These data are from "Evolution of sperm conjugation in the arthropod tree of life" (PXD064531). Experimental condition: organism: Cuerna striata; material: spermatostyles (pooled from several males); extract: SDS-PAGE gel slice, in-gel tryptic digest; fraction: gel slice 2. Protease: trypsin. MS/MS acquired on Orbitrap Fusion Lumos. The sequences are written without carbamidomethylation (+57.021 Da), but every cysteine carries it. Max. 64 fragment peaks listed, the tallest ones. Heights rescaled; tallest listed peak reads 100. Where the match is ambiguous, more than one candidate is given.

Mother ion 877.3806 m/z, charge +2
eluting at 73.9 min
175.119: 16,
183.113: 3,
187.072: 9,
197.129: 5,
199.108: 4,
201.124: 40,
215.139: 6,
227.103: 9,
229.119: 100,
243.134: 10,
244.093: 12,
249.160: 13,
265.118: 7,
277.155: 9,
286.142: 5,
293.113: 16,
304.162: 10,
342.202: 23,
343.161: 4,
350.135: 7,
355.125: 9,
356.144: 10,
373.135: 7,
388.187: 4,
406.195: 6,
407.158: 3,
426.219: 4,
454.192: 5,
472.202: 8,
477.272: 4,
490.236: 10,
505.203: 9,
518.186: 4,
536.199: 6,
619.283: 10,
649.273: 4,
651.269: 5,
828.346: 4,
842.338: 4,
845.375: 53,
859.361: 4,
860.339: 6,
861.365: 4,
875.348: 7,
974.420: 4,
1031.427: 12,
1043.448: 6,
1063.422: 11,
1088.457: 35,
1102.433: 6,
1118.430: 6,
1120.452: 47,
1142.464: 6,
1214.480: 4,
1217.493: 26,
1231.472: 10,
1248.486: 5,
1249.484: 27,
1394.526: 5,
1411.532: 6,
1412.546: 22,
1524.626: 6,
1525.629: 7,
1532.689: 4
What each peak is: no assignments
Ranking: no confident match